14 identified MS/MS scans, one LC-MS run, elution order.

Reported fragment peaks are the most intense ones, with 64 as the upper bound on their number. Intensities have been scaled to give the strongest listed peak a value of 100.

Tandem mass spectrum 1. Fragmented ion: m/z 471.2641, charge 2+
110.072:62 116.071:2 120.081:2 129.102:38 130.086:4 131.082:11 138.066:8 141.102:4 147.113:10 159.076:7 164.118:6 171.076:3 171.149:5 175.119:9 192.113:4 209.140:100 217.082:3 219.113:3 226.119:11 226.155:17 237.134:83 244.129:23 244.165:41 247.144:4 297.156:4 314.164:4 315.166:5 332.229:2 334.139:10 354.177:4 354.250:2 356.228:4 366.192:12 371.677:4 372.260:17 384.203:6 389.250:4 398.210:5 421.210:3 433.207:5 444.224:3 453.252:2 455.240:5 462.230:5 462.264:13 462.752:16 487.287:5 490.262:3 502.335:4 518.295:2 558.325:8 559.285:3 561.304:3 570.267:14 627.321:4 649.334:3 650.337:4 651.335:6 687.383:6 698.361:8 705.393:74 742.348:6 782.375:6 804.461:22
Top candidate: HVFADKPK, probability 0.99
Ion assignments: [(110.072, "imm(H)"), (120.081, "imm(F)"), (129.102, "y1-18"), (130.086, "y1-17"), (147.113, "y1"), (209.140, "a2"), (219.113, "internal-FA"), (226.155, "y2-18"), (237.134, "b2"), (244.129, "internal-DK"), (244.165, "y2"), (247.144, "internal-VF"), (315.166, "internal-ADK"), (334.139, "internal-FAD"), (354.250, "y3-18"), (366.192, "b3-18"), (372.260, "y3"), (384.203, "b3"), (398.210, "b7(2+)"), (433.207, "internal-VFAD"), (455.240, "b4"), (462.752, "precursor-17(2+)"), (487.287, "y4"), (558.325, "y5"), (570.267, "b5"), (687.383, "y6-18"), (698.361, "b6"), (705.393, "y6"), (804.461, "y7")]

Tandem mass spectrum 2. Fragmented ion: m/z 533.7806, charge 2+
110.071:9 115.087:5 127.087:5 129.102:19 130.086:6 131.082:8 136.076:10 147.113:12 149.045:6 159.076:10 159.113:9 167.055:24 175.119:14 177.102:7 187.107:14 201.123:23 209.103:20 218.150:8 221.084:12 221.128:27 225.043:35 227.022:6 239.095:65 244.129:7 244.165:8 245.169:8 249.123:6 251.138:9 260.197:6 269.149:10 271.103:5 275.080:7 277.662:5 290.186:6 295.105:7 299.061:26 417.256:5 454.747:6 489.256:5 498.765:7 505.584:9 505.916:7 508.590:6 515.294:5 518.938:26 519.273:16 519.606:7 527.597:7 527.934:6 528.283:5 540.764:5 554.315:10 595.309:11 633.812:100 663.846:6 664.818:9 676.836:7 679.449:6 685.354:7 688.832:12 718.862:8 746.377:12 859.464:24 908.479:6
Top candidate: SAAK(+114.04)GDYLK, probability 0.90
Ion assignments: [(129.102, "y1-18"), (130.086, "y1-17"), (131.082, "a2"), (136.076, "imm(Y)"), (147.113, "y1"), (159.076, "b2"), (260.197, "y2"), (454.747, "y7(2+)"), (595.309, "y5"), (908.479, "y7")]

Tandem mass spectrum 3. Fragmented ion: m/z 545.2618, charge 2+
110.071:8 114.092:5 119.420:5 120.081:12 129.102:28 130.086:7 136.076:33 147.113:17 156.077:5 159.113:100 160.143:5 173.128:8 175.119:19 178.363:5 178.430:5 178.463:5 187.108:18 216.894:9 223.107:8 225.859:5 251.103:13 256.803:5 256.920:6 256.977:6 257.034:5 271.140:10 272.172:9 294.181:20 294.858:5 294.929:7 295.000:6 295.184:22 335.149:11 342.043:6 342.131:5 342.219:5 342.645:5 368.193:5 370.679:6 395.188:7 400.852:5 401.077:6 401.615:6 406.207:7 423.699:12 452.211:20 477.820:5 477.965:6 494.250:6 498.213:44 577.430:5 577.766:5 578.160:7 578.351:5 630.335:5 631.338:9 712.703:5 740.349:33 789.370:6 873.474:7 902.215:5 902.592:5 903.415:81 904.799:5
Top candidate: SVYK(+114.04)YC(+57.02)R, probability 0.99
Ion assignments: [(136.076, "imm(Y)"), (159.113, "a2"), (175.119, "y1"), (187.108, "b2"), (335.149, "y2"), (370.679, "y4(2+)"), (406.207, "internal-YK(+114.04)"), (452.211, "y5(2+)"), (498.213, "y3"), (740.349, "y4"), (903.415, "y5")]

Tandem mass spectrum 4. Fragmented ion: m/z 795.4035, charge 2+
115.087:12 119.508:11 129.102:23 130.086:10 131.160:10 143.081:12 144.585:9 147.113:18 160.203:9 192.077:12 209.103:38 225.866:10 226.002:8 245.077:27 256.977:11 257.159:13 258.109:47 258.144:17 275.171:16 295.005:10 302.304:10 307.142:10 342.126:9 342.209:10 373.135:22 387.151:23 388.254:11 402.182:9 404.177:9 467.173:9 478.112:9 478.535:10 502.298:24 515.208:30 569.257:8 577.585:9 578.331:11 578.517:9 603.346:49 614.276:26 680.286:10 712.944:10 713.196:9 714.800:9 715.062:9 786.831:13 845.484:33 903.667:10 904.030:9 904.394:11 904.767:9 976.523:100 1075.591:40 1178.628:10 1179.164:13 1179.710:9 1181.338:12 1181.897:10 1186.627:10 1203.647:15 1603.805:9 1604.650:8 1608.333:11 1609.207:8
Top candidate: AADEQVMK(+114.04)TNLQK, probability 0.99
Ion assignments: [(115.087, "a2"), (129.102, "y1-18"), (130.086, "y1-17"), (143.081, "b2"), (147.113, "y1"), (245.077, "internal-DE"), (257.159, "y2-18"), (258.109, "b3"), (258.144, "y2-17"), (275.171, "y2"), (373.135, "internal-DEQ"), (387.151, "b4"), (388.254, "y3"), (502.298, "y4"), (515.208, "b5"), (603.346, "y5"), (614.276, "b6"), (845.484, "y6"), (976.523, "y7"), (1075.591, "y8"), (1186.627, "y9-17"), (1203.647, "y9")]

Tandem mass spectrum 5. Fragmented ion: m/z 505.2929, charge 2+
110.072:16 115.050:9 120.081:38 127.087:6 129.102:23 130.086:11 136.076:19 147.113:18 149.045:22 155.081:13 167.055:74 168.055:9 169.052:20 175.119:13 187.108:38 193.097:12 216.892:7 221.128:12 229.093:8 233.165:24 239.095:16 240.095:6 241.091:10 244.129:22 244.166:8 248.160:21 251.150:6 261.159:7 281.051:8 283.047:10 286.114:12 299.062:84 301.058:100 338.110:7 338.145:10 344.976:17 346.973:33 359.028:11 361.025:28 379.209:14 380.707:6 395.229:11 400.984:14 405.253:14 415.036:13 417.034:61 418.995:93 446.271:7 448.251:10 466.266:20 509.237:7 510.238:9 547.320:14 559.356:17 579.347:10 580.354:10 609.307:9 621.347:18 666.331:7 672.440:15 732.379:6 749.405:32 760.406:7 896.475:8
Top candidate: AEHLISIAR, probability 0.90
Ion assignments: [(110.072, "imm(H)"), (175.119, "y1"), (338.145, "b3"), (405.253, "y7(2+)"), (446.271, "y4"), (559.356, "y5"), (672.440, "y6")]

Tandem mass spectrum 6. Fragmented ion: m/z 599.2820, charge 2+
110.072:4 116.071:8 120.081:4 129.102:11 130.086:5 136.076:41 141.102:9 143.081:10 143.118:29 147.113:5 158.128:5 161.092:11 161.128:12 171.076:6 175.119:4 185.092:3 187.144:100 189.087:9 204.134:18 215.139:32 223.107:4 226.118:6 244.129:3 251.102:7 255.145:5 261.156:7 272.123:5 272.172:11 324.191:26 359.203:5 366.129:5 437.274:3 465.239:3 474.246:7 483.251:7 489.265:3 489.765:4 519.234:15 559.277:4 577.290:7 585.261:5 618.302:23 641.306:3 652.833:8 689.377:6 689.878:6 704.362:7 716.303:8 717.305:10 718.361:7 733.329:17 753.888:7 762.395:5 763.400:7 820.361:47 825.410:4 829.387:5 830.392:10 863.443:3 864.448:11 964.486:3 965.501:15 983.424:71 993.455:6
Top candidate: TLYSDVC(+57.02)SPR, probability 0.99
Ion assignments: [(136.076, "imm(Y)"), (175.119, "y1"), (185.092, "internal-SP"), (187.144, "a2"), (215.139, "b2"), (223.107, "internal-YS-28"), (251.102, "internal-YS"), (255.145, "y2-17"), (272.172, "y2"), (359.203, "y3"), (366.129, "internal-YSD"), (519.234, "y4"), (618.302, "y5"), (716.303, "y6-17"), (733.329, "y6"), (820.361, "y7"), (983.424, "y8")]

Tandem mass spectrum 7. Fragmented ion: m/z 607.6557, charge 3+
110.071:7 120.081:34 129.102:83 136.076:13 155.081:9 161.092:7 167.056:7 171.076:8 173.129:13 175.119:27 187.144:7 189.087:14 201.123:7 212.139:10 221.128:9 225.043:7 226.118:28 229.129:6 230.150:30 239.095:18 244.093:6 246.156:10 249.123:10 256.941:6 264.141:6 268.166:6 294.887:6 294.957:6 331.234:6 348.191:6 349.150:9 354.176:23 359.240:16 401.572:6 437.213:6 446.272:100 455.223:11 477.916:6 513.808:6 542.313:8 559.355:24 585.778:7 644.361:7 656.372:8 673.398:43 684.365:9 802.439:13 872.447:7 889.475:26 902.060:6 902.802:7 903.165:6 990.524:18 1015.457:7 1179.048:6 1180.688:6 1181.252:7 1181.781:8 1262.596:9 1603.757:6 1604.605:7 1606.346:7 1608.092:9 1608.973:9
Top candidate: TKPQQTFTSENISLAR, probability 0.98
Ion assignments: [(120.081, "imm(F)"), (161.092, "internal-TS-28"), (171.076, "internal-TS-18"), (173.129, "internal-IS-28"), (175.119, "y1"), (189.087, "internal-TS"), (201.123, "internal-IS"), (212.139, "b2-18"), (221.128, "internal-TF-28"), (226.118, "internal-PQ"), (229.129, "y2-17"), (230.150, "b2"), (244.093, "internal-EN"), (246.156, "y2"), (249.123, "internal-TF"), (354.176, "internal-PQQ"), (359.240, "y3"), (446.272, "y4"), (455.223, "internal-PQQT"), (559.355, "y5"), (656.372, "y6-17"), (673.398, "y6"), (684.365, "b6"), (802.439, "y7"), (872.447, "y8-17"), (889.475, "y8"), (990.524, "y9"), (1262.596, "b11")]

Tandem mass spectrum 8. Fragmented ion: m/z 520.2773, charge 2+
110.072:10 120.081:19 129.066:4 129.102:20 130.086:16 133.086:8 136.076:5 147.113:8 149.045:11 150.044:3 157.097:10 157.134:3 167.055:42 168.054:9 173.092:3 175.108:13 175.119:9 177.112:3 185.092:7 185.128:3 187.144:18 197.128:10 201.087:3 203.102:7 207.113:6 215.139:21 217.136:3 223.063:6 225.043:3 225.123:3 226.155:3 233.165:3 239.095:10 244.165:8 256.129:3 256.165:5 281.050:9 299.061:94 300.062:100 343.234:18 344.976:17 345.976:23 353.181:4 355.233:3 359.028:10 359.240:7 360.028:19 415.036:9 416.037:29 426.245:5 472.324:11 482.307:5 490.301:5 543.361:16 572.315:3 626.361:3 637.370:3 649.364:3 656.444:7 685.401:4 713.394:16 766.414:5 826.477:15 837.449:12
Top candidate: TTAEFFPVK, probability 0.98
Ion assignments: [(120.081, "imm(F)"), (129.102, "y1-18"), (130.086, "y1-17"), (147.113, "y1"), (175.108, "a2"), (185.092, "b2-18"), (203.102, "b2"), (256.129, "b3-18"), (343.234, "y3"), (490.301, "y4"), (637.370, "y5"), (766.414, "y6"), (837.449, "y7")]
Probably mixed in: TLISSLPGPR/2 at m/z 520.81, with y1 175.119, b2 215.139, y4 426.245, y6 626.361, y7 713.394, y8 826.477

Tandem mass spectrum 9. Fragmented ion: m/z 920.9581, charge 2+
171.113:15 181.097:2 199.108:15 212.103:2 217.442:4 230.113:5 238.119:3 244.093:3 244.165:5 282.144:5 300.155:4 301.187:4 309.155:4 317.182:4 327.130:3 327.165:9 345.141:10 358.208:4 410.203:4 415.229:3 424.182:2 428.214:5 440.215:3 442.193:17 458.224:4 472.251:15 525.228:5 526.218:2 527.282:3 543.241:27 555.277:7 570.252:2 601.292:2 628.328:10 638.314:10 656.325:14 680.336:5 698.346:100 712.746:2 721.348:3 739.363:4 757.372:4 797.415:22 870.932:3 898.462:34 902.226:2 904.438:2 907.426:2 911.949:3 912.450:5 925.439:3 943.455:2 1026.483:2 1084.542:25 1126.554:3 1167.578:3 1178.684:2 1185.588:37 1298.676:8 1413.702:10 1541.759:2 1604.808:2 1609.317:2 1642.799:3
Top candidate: TPTQDITWTVPEGGGGPK, probability 0.99
Ion assignments: [(171.113, "a2"), (181.097, "b2-18"), (199.108, "b2"), (212.103, "internal-GGP"), (230.113, "internal-TQ"), (244.093, "internal-QD"), (244.165, "y2"), (282.144, "b3-18"), (300.155, "b3"), (301.187, "y3"), (309.155, "internal-PTQ-18"), (327.130, "internal-TQD-18"), (327.165, "internal-PTQ"), (345.141, "internal-TQD"), (358.208, "y4"), (410.203, "b4-18"), (415.229, "y5"), (428.214, "b4"), (442.193, "internal-PTQD"), (458.224, "internal-TQDI"), (472.251, "y6"), (525.228, "b5-18"), (526.218, "b5-17"), (543.241, "b5"), (555.277, "internal-PTQDI"), (601.292, "y7"), (628.328, "a6"), (638.314, "b6-18"), (656.325, "b6"), (680.336, "y8-18"), (698.346, "y8"), (739.363, "b7-18"), (757.372, "b7"), (797.415, "y9"), (898.462, "y10"), (911.949, "precursor-18(2+)"), (912.450, "precursor-17(2+)"), (925.439, "b8-18"), (943.455, "b8"), (1026.483, "b9-18"), (1084.542, "y11"), (1167.578, "y12-18"), (1185.588, "y12"), (1298.676, "y13"), (1413.702, "y14"), (1541.759, "y15"), (1642.799, "y16")]

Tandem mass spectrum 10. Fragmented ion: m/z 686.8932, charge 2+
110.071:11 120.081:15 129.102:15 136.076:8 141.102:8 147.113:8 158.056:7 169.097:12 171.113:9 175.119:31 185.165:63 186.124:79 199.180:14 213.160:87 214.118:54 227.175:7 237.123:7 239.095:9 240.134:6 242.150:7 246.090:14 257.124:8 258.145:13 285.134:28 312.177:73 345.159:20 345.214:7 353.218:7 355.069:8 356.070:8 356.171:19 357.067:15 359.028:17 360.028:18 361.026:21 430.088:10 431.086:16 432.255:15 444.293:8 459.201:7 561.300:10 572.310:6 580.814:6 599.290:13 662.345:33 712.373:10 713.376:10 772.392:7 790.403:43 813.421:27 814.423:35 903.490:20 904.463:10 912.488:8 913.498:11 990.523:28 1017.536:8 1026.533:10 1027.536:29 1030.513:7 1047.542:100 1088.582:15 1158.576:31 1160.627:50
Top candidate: VLIGSLQTESGLR, probability 0.99
Ion assignments: [(175.119, "y1"), (185.165, "a2"), (213.160, "b2"), (240.134, "internal-IGS-18"), (258.145, "internal-IGS"), (432.255, "y4"), (561.300, "y5"), (572.310, "y11-17(2+)"), (580.814, "y11(2+)"), (662.345, "y6"), (772.392, "y7-18"), (790.403, "y7"), (903.490, "y8"), (990.523, "y9"), (1030.513, "y10-17"), (1047.542, "y10"), (1160.627, "y11")]

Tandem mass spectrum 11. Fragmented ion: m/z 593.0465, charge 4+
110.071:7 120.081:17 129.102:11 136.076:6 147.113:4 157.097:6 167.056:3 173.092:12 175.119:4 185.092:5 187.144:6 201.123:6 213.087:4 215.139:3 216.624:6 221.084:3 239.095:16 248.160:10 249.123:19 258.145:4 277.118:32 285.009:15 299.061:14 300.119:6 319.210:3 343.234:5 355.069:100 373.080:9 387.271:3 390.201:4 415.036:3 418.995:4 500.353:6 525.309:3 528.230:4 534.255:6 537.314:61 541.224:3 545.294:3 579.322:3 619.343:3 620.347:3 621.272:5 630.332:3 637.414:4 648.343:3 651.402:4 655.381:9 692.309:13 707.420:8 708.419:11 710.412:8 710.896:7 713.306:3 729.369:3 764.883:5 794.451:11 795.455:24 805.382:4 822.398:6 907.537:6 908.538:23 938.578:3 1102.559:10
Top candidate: SPDLDAK(+114.04)AAFHPSLLAEEDTK, probability 0.99
Ion assignments: [(110.071, "imm(H)"), (120.081, "imm(F)"), (129.102, "y1-18"), (147.113, "y1"), (157.097, "a2"), (173.092, "y3-18(2+)"), (185.092, "b2"), (248.160, "y2"), (300.119, "b3"), (528.230, "b5"), (621.272, "y5"), (692.309, "y6"), (729.369, "y13(2+)"), (764.883, "y14(2+)"), (1102.559, "y10")]

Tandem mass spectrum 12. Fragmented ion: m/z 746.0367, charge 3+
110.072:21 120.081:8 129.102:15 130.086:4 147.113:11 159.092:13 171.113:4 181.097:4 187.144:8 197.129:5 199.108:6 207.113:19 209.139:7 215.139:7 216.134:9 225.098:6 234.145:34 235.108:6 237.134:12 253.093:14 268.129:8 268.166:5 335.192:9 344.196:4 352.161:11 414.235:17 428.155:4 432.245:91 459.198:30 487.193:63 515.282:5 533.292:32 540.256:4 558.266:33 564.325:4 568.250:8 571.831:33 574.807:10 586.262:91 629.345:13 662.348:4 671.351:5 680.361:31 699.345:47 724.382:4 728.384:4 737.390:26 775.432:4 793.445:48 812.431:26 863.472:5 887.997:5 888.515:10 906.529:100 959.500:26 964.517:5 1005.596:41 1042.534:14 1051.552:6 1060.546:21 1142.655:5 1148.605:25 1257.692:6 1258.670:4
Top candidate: LTASDPSETWPSTGEIK(+114.04)FR, probability 0.90
Ion assignments: [(120.081, "imm(F)"), (159.092, "imm(W)"), (187.144, "a2"), (197.129, "b2-18"), (215.139, "b2"), (268.166, "b3-18"), (432.245, "y6(2+)"), (564.325, "y3"), (574.807, "y9(2+)"), (863.472, "y6"), (964.517, "y7"), (1051.552, "y8"), (1148.605, "y9")]

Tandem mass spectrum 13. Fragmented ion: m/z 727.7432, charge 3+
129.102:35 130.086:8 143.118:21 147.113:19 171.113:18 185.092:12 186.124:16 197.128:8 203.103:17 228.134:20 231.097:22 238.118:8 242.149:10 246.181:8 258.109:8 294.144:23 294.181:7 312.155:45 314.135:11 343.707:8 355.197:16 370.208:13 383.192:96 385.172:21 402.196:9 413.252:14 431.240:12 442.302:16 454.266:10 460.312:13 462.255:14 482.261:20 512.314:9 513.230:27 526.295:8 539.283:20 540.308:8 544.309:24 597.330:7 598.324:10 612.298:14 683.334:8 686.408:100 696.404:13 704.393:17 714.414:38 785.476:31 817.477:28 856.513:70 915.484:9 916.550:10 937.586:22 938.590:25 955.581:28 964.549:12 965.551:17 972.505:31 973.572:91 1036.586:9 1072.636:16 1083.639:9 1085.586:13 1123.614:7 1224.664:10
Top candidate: AVK(+114.04)TTVPSAEQVAVPESLLK, probability 0.99
Ion assignments: [(129.102, "y1-18"), (130.086, "y1-17"), (143.118, "a2"), (147.113, "y1"), (171.113, "b2"), (314.135, "internal-PES"), (343.707, "y6(2+)"), (355.197, "internal-VPSA"), (385.172, "internal-PSAE"), (413.252, "b3"), (442.302, "y4-18"), (460.312, "y4"), (513.230, "internal-PSAEQ"), (544.309, "internal-VK(+114.04)TT"), (597.330, "b5-18"), (598.324, "b5-17"), (612.298, "internal-PSAEQV"), (686.408, "y6"), (696.404, "b6-18"), (714.414, "b6"), (785.476, "y7"), (856.513, "y8"), (955.581, "y9"), (1083.639, "y10")]
Probably mixed in: AAVQLGWQAVHFK/2 at m/z 727.90, with b3 242.149, y2 294.181, b4 370.208, y3 431.240, y7 915.484, y8 972.505, y9 1085.586

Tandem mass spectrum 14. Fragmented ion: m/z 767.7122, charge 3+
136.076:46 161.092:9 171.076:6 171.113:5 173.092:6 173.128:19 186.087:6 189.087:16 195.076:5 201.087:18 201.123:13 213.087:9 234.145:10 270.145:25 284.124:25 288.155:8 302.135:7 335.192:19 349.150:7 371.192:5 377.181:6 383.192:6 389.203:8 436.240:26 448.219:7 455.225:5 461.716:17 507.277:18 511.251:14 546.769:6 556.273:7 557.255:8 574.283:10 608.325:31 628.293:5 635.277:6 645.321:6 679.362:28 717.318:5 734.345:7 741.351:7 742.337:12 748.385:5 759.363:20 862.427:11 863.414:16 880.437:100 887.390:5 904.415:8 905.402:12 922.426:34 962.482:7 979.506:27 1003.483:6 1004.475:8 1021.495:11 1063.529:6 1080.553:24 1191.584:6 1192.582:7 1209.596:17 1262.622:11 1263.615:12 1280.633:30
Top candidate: TSVTNAANYVAETVNSATATTSK, probability 0.99
Ion assignments: [(136.076, "imm(Y)"), (161.092, "a2"), (171.076, "b2-18"), (171.113, "internal-VA"), (173.092, "internal-AT"), (173.128, "internal-VT-28"), (186.087, "internal-NA"), (189.087, "b2"), (201.087, "internal-AE"), (201.123, "internal-VT"), (234.145, "y2"), (270.145, "b3-18"), (284.124, "internal-AET-18"), (288.155, "b3"), (302.135, "internal-AET"), (335.192, "y3"), (349.150, "internal-ANY"), (371.192, "b4-18"), (377.181, "internal-NYV"), (389.203, "b4"), (436.240, "y4"), (448.219, "internal-ANYV"), (507.277, "y5"), (556.273, "b6-18"), (557.255, "b6-17"), (574.283, "b6"), (608.325, "y6"), (628.293, "b7-17"), (645.321, "b7"), (679.362, "y7"), (741.351, "b8-18"), (742.337, "b8-17"), (748.385, "y8-18"), (759.363, "b8"), (862.427, "y9-18"), (863.414, "y9-17"), (880.437, "y9"), (904.415, "b9-18"), (905.402, "b9-17"), (922.426, "b9"), (962.482, "y10-17"), (979.506, "y10"), (1003.483, "b10-18"), (1004.475, "b10-17"), (1021.495, "b10"), (1063.529, "y11-17"), (1080.553, "y11"), (1191.584, "y12-18"), (1192.582, "y12-18 iso1"), (1209.596, "y12"), (1262.622, "y13-18"), (1263.615, "y13-17"), (1280.633, "y13")]

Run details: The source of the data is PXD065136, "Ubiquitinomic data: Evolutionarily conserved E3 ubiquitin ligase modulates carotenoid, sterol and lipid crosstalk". The sample was sourced from Phaffia rhodozyma. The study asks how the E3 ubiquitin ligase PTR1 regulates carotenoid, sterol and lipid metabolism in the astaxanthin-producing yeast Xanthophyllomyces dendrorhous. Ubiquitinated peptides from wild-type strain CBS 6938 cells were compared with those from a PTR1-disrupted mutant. Sample conditions: strain: CBS 6938; genotype: wild type; material: cells; time: 12 h culture; extract: K-ε-GG ubiquitin remnant peptide enrichment. The digesting enzyme was trypsin. Which instrument and fragmentation? Q Exactive HF-X and HCD.